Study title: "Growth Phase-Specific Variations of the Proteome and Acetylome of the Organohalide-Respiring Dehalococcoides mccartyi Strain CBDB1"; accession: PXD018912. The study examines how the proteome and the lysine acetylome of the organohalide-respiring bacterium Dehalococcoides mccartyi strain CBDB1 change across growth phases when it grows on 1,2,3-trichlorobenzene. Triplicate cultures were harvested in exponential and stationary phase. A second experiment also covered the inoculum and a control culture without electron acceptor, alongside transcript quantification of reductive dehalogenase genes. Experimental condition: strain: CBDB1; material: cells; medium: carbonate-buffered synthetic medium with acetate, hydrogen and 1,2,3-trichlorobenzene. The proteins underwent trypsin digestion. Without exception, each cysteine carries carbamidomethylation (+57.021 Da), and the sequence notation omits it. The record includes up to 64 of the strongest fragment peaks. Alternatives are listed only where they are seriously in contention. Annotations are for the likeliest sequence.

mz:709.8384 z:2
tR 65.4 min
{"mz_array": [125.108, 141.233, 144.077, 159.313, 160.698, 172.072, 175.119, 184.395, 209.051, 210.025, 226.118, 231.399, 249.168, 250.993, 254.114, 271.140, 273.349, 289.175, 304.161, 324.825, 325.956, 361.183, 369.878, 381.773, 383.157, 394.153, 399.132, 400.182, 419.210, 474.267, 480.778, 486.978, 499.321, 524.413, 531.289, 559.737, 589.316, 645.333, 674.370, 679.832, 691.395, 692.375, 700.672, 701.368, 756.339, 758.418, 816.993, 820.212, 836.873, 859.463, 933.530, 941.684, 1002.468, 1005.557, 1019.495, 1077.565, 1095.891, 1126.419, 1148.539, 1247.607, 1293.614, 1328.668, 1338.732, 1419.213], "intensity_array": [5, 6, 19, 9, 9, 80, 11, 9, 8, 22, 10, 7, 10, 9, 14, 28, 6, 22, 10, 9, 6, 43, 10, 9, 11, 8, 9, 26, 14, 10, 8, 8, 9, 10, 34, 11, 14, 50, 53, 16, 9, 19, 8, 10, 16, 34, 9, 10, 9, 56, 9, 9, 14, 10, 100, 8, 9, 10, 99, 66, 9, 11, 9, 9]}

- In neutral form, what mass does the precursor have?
  A neutral mass of 1417.662 Da follows from (m/z − 1.00728) × 2.

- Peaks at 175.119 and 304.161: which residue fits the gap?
  Delta = 129.042; match: glutamate (E) (residue mass 129.043).

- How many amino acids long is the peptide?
  The peptide has 12 residues.

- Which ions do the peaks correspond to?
  m/z 1019.50: y9
m/z 1148.54: y10
m/z 172.07: b1
m/z 1247.61: y11
m/z 859.46: y8
m/z 645.33: y6
m/z 361.18: y3
m/z 531.29: y5
m/z 758.42: y7
m/z 271.14: b2
m/z 400.18: b3
m/z 144.08: a1
m/z 756.34: b6-18
m/z 1002.47: y9-17
m/z 254.11: b2-17
m/z 383.16: b3-17
m/z 175.12: y1
m/z 474.27: y4
m/z 304.16: y2

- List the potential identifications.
  * [Carbamyl]-QVECTLNGIGER - probable, 90%

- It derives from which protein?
  2-isopropylmalate synthase (leuA, A0A916KMD5), residues 223 to 234.

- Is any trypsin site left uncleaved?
  No missed cleavages.

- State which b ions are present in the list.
  b1, b2 and b3.

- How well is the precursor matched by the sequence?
  Theory gives m/z 709.8383; the error is then +0.2 ppm.